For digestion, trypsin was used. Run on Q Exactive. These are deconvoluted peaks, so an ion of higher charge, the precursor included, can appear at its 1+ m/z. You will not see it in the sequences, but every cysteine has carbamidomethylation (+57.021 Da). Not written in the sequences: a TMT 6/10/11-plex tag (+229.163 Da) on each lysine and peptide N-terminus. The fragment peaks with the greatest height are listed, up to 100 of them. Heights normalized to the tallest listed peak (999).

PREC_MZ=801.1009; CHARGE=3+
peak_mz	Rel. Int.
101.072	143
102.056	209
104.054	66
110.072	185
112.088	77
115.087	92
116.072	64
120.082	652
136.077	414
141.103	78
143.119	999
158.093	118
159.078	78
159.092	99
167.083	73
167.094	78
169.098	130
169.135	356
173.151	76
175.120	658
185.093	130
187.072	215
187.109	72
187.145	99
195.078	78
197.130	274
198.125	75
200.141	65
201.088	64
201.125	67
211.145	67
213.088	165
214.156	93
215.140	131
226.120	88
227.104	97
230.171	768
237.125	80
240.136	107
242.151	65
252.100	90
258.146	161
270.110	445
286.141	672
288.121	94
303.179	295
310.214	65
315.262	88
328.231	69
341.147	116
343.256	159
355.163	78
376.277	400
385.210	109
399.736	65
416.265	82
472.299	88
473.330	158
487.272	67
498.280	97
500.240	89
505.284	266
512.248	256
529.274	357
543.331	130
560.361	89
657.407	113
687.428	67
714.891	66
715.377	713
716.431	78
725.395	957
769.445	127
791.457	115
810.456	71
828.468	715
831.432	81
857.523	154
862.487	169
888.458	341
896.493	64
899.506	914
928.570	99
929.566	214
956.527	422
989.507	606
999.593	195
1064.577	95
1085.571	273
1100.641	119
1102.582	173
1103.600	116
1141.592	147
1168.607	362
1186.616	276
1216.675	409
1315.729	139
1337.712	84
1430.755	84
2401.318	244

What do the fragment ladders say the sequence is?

For precursor m/z 801.1009 and charge 3+: neutral mass 2400.281 Da.

The y ladder begins at 19.018 (water plus a proton) and is read from the C-terminus:
y1 175.120: +156.102 = R
y2 303.179: +128.059 = Q
y4 529.274: +226.095 = maybe E + P; order not shown
y6 725.395: +196.121 = maybe P + V; order not shown
y7 888.458: +163.063 = Y
y8 989.507: +101.049 = T
y9 1102.582: +113.075 = L/I
Between the last y ion and the whole peptide (MH+): 1298.71 = a stretch of undetermined residues

b ions: N-terminus first, starting mass one proton (1.007):
b1 343.256: +342.249 = L/I with the terminal +229.16
b2 472.299: +129.043 = E
b3 543.331: +71.032 = A
b5 715.377: +172.046 = maybe D + G; order not shown
b6 828.468: +113.091 = L/I
b7 899.506: +71.038 = A
b8 956.527: +57.021 = G
b9 1085.571: +129.044 = E
b10 1186.616: +101.045 = T

Between the cleavages of b 1186.616 and y 1102.582, by the precursor mass: 113.10 = L/I

So far the sequence reads LEA<172.046>LAGETLLTY<196.121><226.095>QR, with masses in place of the unread parts. Read L as L or I.

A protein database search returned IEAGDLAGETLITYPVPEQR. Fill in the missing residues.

- GD: calculated 172.048, observed 172.046
- PV: calculated 196.121, observed 196.121
- PE: calculated 226.095, observed 226.095
Its calculated mass is 2400.274 Da, and the precursor gives 2400.281.

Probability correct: 99%
Interpreted peaks:
y1	175.120
y2	303.179
y4	529.274
y6	725.395
y7	888.458
y8	989.507
y9	1102.582
b1	343.256
b2	472.299
b3	543.331
b5	715.377
b6	828.468
b7	899.506
b8	956.527
b9	1085.571
b10	1186.616
y1-17	158.093
y4-17	512.248
b6-18	810.456
b10-18	1168.607
a1	315.262
GE-28 internal	159.078
PV-28 internal	169.135
GE internal	187.072
TL-28 internal	187.145
PV internal	197.130
EA internal	201.088
TL internal	215.140
PE internal	227.104
LAG internal	242.151
GET-18 internal	270.110
GDL internal	286.141
GET internal	288.121
PEQ internal	355.163
immonium Q	101.072
immonium E	102.056
immonium R-17	112.088
immonium Y	136.077
intact tag	230.171